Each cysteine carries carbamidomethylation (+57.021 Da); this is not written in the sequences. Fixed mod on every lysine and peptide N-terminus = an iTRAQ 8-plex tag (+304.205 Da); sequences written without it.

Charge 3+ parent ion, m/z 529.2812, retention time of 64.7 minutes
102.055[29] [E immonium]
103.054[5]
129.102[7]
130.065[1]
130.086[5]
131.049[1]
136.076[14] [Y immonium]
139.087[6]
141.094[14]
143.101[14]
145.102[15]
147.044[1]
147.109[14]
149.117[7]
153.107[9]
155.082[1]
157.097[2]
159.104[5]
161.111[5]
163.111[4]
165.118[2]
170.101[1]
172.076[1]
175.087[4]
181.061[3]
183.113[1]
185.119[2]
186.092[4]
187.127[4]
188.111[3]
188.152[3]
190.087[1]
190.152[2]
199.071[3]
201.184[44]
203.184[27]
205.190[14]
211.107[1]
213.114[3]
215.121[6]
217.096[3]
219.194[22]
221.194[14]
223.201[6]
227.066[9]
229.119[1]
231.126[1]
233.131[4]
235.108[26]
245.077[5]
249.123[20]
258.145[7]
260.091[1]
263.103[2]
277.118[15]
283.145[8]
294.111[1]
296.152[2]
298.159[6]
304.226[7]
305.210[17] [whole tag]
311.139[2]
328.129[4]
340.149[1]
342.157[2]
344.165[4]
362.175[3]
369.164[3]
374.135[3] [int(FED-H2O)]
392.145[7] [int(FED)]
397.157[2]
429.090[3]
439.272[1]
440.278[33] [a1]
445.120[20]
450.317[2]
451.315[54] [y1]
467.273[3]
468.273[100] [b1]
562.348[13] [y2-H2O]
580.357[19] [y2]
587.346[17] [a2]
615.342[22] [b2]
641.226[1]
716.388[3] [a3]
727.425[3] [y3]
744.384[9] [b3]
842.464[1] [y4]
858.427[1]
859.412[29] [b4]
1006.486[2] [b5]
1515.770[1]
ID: YFEDFEK (very high)
Modified residues: only the fixed ones
Intensity explained: 45%
Backbone bonds with an ion: 6 of 6
From protein: DNA polymerase beta (Polb, P06766)
Residues: 142-148

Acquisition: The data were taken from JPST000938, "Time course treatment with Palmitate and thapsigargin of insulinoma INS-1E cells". Sample: Rattus rattus. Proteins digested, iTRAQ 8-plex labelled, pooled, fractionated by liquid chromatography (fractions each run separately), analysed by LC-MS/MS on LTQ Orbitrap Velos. Conditions of this sample: material: INS-1E insulinoma cells; strain: INS-1E. Digestion: trypsin. The measurements used LTQ Orbitrap Velos as the mass spectrometer and HCD for fragmentation.